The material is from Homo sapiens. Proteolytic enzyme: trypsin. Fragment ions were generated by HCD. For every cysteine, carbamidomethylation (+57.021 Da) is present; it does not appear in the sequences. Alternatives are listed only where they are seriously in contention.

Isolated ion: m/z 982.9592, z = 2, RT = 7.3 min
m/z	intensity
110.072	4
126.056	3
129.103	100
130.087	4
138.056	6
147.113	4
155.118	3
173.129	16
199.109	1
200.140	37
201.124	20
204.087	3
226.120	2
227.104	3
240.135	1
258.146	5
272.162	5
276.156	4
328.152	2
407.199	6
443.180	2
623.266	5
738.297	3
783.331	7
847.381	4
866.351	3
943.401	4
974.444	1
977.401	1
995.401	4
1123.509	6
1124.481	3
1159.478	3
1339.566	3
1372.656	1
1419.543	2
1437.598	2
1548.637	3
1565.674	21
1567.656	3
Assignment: SLAKPETDKEQDSEMEK [confident]
Modified residues: none
Elemental formula: C80H133N21O34S
Precursor mass error: -0.3 ppm
Backbone bonds with an ion: 12 of 16
From protein: Nuclear autoantigenic sperm protein (NASP, P49321)
Precursor neutral mass: 1963.904 Da
Residues the ladder does not order: S1-L2, P5-E6, T7-D8, S13-E14
Matched peaks: [(129.103, "y1-H2O"), (130.087, "y1-NH3"), (147.113, "y1"), (173.129, "a2"), (199.109, "int. PE-CO"), (200.140, "int. AK"), (201.124, "b2"), (227.104, "int. PE"), (258.146, "y2-H2O"), (272.162, "b3"), (276.156, "y2"), (328.152, "int. PET"), (407.199, "y3"), (443.180, "int. PETD"), (623.266, "y5"), (738.297, "y6"), (783.331, "y13²⁺"), (847.381, "y14²⁺"), (866.351, "y7"), (974.444, "prec-NH3²⁺"), (977.401, "y8-H2O"), (995.401, "y8"), (1123.509, "y9"), (1339.566, "y11"), (1548.637, "y13-NH3"), (1565.674, "y13")]